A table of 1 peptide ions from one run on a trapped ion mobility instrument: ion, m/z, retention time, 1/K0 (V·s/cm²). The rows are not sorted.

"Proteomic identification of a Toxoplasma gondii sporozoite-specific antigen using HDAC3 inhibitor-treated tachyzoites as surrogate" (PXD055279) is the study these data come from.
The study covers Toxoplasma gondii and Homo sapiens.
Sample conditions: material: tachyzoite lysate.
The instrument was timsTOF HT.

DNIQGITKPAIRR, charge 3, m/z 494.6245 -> 1/K0 0.810, RT 4.8 min